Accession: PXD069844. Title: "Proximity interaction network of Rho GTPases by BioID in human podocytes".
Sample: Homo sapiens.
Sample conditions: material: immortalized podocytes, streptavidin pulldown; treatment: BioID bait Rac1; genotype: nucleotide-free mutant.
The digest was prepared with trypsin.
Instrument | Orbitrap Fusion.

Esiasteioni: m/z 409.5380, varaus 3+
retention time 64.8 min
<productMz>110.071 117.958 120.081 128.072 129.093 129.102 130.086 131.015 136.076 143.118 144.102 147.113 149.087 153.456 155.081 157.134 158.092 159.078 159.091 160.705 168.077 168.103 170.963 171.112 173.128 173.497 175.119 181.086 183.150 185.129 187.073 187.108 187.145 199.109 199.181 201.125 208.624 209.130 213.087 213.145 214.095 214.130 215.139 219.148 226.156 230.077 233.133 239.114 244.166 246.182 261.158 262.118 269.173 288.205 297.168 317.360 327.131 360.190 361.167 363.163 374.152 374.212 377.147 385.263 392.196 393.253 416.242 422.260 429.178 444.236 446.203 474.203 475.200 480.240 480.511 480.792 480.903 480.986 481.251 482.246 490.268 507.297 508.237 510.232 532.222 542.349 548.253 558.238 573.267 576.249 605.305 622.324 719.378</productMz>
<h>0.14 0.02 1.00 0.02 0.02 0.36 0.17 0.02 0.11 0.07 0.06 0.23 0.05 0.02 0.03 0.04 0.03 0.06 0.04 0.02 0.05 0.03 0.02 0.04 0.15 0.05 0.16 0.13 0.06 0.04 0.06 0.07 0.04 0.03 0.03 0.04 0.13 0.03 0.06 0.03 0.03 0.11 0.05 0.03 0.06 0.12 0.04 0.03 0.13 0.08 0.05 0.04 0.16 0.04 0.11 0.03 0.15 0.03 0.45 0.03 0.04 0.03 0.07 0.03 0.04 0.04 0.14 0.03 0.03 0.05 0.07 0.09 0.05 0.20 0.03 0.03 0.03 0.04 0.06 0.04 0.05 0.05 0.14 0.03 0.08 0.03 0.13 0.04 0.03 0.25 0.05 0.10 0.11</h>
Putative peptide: RGM(+15.99)FPDNFVK (confident, 99%)
Molecular formula: C55H83N15O15S; Matched intensity: 48%; Bonds covered: 8 of 9; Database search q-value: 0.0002; Protein: CD2-associated protein (CD2AP, Q9Y5K6); Protein's organism: Homo sapiens
Annotation: {"147.113": "y1", "246.182": "y2", "393.253": "y3", "507.297": "y4", "622.324": "y5", "719.378": "y6", "360.190": "y6 2+", "214.130": "b2", "361.167": "b3", "181.086": "b3 2+", "508.237": "b4", "129.102": "y1-H2O", "130.086": "y1-NH3", "490.268": "y4-NH3", "297.168": "b3-CH4SO", "444.236": "b4-CH4SO", "480.240": "a4", "327.131": "internal PDN", "377.147": "internal DNF", "474.203": "internal FPDN", "573.267": "internal PDNFV", "120.081": "imm F"}